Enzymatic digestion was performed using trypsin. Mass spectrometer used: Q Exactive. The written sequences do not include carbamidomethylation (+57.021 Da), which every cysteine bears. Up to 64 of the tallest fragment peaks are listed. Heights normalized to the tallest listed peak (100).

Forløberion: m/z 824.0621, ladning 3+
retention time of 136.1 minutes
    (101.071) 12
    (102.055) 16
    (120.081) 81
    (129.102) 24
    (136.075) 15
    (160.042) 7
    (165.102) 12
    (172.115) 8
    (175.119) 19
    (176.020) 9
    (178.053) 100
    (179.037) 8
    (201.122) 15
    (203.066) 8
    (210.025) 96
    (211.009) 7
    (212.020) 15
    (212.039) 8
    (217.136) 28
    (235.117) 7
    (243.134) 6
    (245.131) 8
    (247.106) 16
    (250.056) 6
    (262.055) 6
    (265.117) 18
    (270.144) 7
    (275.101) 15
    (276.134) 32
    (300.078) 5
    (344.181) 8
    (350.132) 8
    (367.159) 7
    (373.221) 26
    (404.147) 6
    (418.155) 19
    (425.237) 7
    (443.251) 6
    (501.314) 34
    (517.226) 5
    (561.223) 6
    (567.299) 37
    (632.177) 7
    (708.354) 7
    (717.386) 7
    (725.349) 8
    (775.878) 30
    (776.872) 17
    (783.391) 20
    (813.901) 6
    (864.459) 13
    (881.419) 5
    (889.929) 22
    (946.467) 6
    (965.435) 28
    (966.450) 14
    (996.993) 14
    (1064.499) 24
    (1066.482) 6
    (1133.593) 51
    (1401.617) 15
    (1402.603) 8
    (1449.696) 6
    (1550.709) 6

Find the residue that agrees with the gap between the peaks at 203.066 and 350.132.
The distance between the peaks is 147.066, which fits the residue mass of phenylalanine (F), 147.068.

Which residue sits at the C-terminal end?
R, that is, arginine.

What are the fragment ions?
[(175.12, "y1+ +R"), (373.22, "y3+ +PT"), (501.31, "y4+ +K"), (717.39, "y6+ +TD"), (864.46, "y7+ +F"), (1133.59, "y10+ +PAT"), (567.30, "y10++"), (1449.70, "y13+ +SND"), (725.35, "y13++"), (775.88, "y14++ +T"), (889.93, "y16++ +EV"), (946.47, "y17++ +L"), (996.99, "y18++ +T"), (203.07, "b2+ +SD"), (350.13, "b3+ +F"), (881.42, "y16-NH3++"), (561.22, "b5-H2O+"), (270.14, "int PAT"), (344.18, "int TLE"), (418.16, "int TSND"), (443.25, "int TLEV"), (101.07, "Imm-Q"), (102.06, "Imm-E"), (120.08, "Imm-F")]

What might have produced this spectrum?
SDFQTLEVTSNDPATFTDKPTR
How sure: near certain

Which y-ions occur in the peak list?
y1, y3, y4, y6, y7, y10, y13, y14, y16, y17 and y18.

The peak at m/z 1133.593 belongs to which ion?
Ion: y10+. m/z: 1133.593. Corresponds to the last 10 residues (PATFTDKPTR), charge 1+.

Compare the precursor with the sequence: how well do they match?
Calc. m/z 824.0626, error -0.6 ppm.

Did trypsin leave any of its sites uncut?
None.